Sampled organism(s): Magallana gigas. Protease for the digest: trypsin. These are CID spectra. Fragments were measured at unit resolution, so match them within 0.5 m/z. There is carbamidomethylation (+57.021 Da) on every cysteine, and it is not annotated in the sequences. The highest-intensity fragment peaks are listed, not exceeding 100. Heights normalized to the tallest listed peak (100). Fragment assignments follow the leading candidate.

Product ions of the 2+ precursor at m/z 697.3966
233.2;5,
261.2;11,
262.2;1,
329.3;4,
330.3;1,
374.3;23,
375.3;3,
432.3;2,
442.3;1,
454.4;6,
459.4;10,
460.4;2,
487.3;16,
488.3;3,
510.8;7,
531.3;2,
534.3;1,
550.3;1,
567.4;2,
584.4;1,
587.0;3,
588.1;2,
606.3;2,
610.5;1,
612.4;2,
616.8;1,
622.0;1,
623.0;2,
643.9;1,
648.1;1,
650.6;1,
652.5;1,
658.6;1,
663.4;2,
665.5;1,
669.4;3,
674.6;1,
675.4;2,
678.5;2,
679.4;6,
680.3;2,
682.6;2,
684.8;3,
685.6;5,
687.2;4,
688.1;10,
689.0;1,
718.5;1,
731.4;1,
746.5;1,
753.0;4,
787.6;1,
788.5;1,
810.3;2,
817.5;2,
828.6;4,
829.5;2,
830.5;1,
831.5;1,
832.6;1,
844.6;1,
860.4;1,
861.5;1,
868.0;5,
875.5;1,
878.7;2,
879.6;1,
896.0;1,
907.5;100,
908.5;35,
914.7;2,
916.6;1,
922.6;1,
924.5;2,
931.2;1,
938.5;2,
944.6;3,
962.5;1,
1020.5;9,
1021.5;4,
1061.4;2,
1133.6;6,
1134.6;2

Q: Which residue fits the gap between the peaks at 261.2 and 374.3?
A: The peaks are 113.1 apart, matching leucine or isoleucine (L/I) with residue mass 113.1.

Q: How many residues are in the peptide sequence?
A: It contains 13 residues.

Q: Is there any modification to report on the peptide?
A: No modification to report.

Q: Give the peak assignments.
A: y7 (663.4) | y8 +F (810.3) | y9 +P (907.5) | y9^2 (454.4) | y10 +I (1020.5) | y10^2 (510.8) | y11 +I (1133.6) | b2 +FL (261.2) | b3 +I (374.3) | b4 +I (487.3) | b9-18 (944.6) | a2 (233.2) | a4 (459.4) | p-18^2 (688.1) | b3 13C (375.3) | b4 13C (488.3) | y9 13C (908.5) | y10 13C (1021.5) | y11 13C (1134.6)

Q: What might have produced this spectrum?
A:
#1 FLIIPFGSSSIGR, near certain, 99%

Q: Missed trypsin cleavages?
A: No missed sites.

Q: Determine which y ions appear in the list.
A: y7, y8, y9, y10 and y11.

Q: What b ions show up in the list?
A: b2, b3 and b4.